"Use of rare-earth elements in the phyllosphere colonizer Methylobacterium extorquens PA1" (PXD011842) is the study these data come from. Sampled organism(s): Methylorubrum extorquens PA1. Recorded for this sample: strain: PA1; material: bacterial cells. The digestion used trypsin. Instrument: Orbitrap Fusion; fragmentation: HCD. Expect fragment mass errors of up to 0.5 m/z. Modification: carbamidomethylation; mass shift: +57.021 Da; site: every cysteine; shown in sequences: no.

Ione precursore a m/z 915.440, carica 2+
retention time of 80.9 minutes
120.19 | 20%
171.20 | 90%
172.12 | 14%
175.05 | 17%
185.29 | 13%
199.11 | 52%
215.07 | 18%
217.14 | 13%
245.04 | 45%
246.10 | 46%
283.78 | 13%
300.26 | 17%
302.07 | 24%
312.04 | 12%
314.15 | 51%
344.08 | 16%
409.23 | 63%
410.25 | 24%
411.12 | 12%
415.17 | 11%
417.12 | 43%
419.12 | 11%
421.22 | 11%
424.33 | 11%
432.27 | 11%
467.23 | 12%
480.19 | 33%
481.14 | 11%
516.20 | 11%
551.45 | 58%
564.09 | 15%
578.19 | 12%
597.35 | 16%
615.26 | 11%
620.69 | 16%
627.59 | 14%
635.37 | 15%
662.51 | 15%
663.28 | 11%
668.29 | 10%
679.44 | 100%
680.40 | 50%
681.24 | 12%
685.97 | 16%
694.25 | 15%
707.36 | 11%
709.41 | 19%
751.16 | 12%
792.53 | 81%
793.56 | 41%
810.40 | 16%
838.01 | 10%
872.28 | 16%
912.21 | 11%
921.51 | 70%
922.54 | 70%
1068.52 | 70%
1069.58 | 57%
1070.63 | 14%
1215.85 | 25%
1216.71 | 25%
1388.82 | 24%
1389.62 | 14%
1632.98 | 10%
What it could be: {"VVDEGDFFEIQAAYAR": "99%"}
Chemical formula: C83H120N20O27
Theoretical neutral mass: 1828.8632 Da
Share of listed intensity explained: 59%
Cleavages seen: 13 of 15
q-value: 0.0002
Measured neutral mass: 1828.865 Da
Residues whose order the peaks leave open: G5-D6
Identified fragments: 120.19 is Imm-F; 171.20 is a2; 175.05 is y1; 199.11 is b2; 246.10 is y2; 314.15 is b3; 409.23 is y3; 410.25 is y3+i; 415.17 is a4; 480.19 is y4; 481.14 is y4+i; 551.45 is y5; 597.35 is b6-H2O; 615.26 is b6; 679.44 is y6; 680.40 is y6+i; 694.25 is y12^2; 792.53 is y7; 793.56 is y7+i; 921.51 is y8; 1068.52 is y9; 1069.58 is y9+i; 1215.85 is y10